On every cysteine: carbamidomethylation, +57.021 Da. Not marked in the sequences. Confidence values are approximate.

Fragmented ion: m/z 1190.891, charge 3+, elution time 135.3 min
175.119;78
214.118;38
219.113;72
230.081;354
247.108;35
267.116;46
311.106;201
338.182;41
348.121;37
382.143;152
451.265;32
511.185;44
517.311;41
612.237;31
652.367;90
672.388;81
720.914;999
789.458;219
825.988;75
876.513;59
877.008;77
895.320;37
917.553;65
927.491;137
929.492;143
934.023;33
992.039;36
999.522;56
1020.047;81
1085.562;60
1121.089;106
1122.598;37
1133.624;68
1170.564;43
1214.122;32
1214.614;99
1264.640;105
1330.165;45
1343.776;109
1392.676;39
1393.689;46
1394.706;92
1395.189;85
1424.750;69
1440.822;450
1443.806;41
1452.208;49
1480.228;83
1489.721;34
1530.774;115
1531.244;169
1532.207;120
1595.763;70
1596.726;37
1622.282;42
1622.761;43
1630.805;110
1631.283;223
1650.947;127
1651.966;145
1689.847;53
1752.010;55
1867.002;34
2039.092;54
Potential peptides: {"YM(ox)AETGNEMTWAMGDDTPLPPLSEKPQLLYR": 0.99}
PTMs: oxidation on M2; Formula: C157H240N38O51S3; Intensity explained: 64%; Bond coverage: 22 of 30; Protein match: Glutamate synthase [NADPH] large chain (gltB, O67512); Residues: 461-491; Observed mass: 3569.651 Da
Peak assignments:
y1	175.119
b2-CH4SO	247.108
b2	311.106
y2	338.182
int. M(ox)AE	348.121
b3	382.143
y3	451.265
b4	511.185
b5	612.237
int. PPLSEK	652.367
y11^2	672.388
y12^2	720.914
y6	789.458
y14^2	825.988
y15^2	876.513
y15^2 13C	877.008
b8-NH3	895.320
y7	917.553
y16^2	934.023
y18^2	1020.047
y19^2	1085.562
y20^2	1121.089
y9	1133.624
y21^2	1214.122
y22^2	1264.640
y23^2	1330.165
y11	1343.776
y24^2	1394.706
y12	1440.822
y26^2	1480.228
y27^2	1530.774
y29-NH3^2	1622.282
y29^2	1630.805
y14	1650.947
y15	1752.010
y16	1867.002
y18	2039.092

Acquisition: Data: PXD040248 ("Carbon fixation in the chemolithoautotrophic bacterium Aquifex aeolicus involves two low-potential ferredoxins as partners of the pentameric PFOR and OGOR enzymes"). Organism: Aquifex aeolicus. Sample details: strain: VF5; material: cells; medium: SME mineral medium with thiosulfate under H2/CO2; time: late exponential phase; extract: total protein extract (5% SDS), S-Trap digestion. The digest was prepared with trypsin. Spectra were acquired by HCD fragmentation; the instrument was Q Exactive.